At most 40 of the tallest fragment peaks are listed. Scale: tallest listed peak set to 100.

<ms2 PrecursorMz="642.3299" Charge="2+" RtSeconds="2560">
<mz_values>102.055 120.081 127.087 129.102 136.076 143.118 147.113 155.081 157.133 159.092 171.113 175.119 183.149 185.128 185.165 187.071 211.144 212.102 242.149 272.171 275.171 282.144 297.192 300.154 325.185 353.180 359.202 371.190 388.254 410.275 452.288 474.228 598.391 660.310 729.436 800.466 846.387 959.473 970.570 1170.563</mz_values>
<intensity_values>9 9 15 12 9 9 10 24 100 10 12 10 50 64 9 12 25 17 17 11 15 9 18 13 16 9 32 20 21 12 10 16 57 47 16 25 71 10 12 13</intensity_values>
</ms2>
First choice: LGGPIWWDSPR, very strong, 99%
Monoisotopic mass: 1282.6459 Da
Precursor mass error: -0.5 ppm
Share of listed intensity explained: 33%
Bonds covered: 9 of 10
Source protein: Uncharacterized protein (PCOR1329_LOCUS84150, A0ABN9YEC2)
Fragment annotation: 143.118 (a2+), 159.092 (imm. W), 171.113 (b2+), 175.119 (y1+), 212.102 (internal GGP), 272.171 (y2+), 297.192 (a4+), 325.185 (b4+), 359.202 (y3+), 474.228 (y4+), 660.310 (y5+), 846.387 (y6+), 959.473 (y7+), 1170.563 (y10+)

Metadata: Species sampled: Prorocentrum donghaiense. Recorded for this sample: material: cells (field phytoplankton); setting: coastal sea, dinoflagellate bloom area; extract: tryptic peptides, high-pH reversed-phase fraction. Digestion protease: trypsin. MS2 spectra: HCD, acquired on Q Exactive HF.